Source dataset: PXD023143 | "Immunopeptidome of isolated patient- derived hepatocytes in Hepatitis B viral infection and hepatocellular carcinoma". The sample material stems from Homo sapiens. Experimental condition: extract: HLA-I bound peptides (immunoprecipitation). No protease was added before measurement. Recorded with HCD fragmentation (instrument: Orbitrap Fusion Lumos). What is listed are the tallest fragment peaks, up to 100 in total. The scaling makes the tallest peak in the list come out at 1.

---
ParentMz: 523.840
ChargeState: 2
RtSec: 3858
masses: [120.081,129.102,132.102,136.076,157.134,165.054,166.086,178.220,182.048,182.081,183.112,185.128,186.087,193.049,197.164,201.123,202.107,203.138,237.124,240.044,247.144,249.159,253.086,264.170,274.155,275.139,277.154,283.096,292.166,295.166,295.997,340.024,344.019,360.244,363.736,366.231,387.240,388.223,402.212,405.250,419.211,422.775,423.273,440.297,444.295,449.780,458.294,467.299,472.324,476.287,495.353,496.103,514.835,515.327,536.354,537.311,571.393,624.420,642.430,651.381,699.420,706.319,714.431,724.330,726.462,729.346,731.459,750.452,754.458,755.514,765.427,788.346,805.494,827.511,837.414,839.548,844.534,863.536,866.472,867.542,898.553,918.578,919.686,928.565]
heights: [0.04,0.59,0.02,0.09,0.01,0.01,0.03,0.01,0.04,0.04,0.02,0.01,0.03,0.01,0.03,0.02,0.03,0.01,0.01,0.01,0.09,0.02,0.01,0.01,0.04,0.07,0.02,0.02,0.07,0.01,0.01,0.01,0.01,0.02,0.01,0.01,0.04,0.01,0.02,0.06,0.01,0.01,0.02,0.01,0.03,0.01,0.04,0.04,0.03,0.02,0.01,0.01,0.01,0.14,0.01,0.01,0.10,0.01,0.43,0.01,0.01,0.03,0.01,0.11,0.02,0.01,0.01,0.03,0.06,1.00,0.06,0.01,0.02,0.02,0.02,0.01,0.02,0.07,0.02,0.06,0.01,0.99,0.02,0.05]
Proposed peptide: KYLAVRLAL 99%
Theoretical neutral mass: 1045.6648 Da
Cleavages seen: 8 of 8
Source protein: E3 ubiquitin-protein ligase RING2 (RNF2, Q99496)
Position in protein: 261-269
Taxon: Homo sapiens
Order not shown by the fragments: none
Identified fragments:
  132.102 y1
  136.076 immonium Y
  185.128 y2-H2O
  203.138 y2
  249.159 internal YL-CO
  264.170 a2
  274.155 b2-H2O
  275.139 b2-NH3
  277.154 internal YL
  292.166 b2
  366.231 b6++
  387.240 b3-H2O
  388.223 b3-NH3
  405.250 b3
  422.775 b7++
  440.297 internal LAVR
  449.780 b8-NH3++
  458.294 b8++
  472.324 y4
  476.287 b4
  514.835 prec-H2O++
  515.327 prec-NH3++
  571.393 y5
  642.430 y6
  714.431 b6-NH3
  731.459 b6
  755.514 y7
  827.511 b7-NH3
  844.534 b7
  898.553 b8-NH3
  918.578 y8
Further peaks fit a co-eluting peptide: GQLVRSILY (2+, m/z 524.81): y1 182.081, b2 186.087, y2 295.166, y5 651.381, y6 750.452, b7 754.458, y7 863.536, b8 867.542